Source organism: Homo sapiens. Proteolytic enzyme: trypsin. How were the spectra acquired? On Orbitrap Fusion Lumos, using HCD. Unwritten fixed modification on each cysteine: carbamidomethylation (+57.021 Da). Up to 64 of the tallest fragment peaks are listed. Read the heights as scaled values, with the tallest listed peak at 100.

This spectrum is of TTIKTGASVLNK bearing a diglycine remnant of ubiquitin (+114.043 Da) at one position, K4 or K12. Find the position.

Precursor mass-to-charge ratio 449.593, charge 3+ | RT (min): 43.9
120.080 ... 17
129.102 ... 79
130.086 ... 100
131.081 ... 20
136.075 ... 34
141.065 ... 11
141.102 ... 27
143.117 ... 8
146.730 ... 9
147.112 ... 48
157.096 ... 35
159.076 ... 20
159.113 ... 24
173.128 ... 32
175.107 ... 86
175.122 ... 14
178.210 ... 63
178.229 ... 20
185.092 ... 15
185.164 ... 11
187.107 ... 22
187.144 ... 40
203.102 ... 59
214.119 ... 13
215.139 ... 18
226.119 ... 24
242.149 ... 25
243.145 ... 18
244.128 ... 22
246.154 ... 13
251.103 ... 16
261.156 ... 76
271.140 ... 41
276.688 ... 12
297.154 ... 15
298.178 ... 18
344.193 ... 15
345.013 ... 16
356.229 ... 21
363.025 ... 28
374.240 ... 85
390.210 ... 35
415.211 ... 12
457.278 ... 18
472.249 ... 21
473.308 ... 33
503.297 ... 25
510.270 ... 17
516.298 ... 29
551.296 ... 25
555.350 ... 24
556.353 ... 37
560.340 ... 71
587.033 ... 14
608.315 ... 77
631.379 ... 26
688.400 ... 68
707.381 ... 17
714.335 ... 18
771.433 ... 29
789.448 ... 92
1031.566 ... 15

Fits K4, not K12: y3 at 374.240, y5 at 560.340 and y8 at 789.448. So it is K4: TTIK(gg)TGASVLNK.

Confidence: almost certain
Peak labels: 129.102 = y1-H2O | 130.086 = y1-NH3 | 131.081 = y2(2+) | 141.065 = int(TG-H2O) | 147.112 = y1 | 159.076 = int(TG) | 159.113 = int(SV-CO) | 175.107 = a2 | 185.092 = b2-H2O | 187.107 = int(SV) | 187.144 = int(TI-CO) | 203.102 = b2 | 215.139 = int(TI) | 243.145 = y2-H2O | 244.128 = y2-NH3 | 261.156 = y2 | 298.178 = b3-H2O | 344.193 = int(K(gg)T) | 356.229 = y3-H2O | 374.240 = y3 | 457.278 = int(TIK(gg)) | 472.249 = int(K(gg)TGA) | 473.308 = y4 | 516.298 = y9(2+) | 560.340 = y5 | 631.379 = y6 | 688.400 = y7 | 771.433 = y8-H2O | 789.448 = y8 | 1031.566 = y9